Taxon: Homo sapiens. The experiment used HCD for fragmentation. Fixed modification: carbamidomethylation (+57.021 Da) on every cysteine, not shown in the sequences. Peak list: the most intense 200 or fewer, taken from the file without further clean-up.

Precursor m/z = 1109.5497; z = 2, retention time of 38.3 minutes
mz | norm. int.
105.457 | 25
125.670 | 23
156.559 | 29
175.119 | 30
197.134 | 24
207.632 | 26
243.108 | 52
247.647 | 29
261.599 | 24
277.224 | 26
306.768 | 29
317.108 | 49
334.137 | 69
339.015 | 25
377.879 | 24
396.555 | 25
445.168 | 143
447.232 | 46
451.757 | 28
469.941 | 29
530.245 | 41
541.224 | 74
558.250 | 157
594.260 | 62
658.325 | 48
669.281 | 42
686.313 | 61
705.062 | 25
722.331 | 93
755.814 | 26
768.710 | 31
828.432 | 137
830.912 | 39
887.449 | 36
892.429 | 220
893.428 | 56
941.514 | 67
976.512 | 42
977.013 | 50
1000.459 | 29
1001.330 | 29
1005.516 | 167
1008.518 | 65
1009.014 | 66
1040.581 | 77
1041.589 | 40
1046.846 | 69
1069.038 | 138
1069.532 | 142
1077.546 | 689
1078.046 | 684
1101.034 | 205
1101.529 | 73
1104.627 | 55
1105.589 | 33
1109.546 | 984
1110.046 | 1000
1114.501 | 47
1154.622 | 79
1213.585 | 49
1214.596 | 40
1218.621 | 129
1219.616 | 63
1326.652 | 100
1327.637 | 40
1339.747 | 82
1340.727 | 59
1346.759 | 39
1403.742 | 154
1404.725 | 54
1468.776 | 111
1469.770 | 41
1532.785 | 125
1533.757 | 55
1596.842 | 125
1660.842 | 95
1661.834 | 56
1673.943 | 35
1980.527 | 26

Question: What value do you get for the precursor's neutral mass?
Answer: Computed: 2217.085 Da. Method: (m/z − 1.00728) × 2.

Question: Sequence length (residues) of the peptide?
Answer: Residue count: 20.

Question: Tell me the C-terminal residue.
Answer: It is arginine (R).

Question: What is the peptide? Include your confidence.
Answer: SDNQLQEGKNVIGLQM[Oxidation]GTNR, firm

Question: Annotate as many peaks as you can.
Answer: 175.119 y1+; 243.108 internal NQ; 317.108 b3+; 445.168 b4+; 447.232 y4+; 541.224 b5-NH3+; 558.250 b5+; 594.260 y5+; 658.325 y6-CH4SO+; 669.281 b6-NH3+; 686.313 b6+; 722.331 y6+; 828.432 y8-CH4SO+; 830.912 y15++; 892.429 y8+; 893.428 y8+ isotope; 941.514 y9-CH4SO+; 976.512 y18-CH4SO++; 977.013 y18-CH4SO++ isotope; 1000.459 b9+; 1005.516 y9+; 1008.518 y18++; 1009.014 y18++ isotope; 1040.581 y10-CH4SO+; 1041.589 y10-CH4SO+ isotope; 1077.546 precursor-CH4SO++; 1078.046 precursor-CH4SO++ isotope; 1101.034 precursor-NH3++; 1101.529 precursor-NH3++ isotope; 1109.546 precursor++; 1110.046 precursor++ isotope; 1114.501 b10+; 1154.622 y11-CH4SO+; 1213.585 b11+; 1214.596 b11+ isotope; 1218.621 y11+; 1219.616 y11+ isotope; 1326.652 b12+; 1339.747 y13-CH4SO+; 1403.742 y13+; 1532.785 y14+; 1596.842 y15-CH4SO+; 1660.842 y15+; 1661.834 y15+ isotope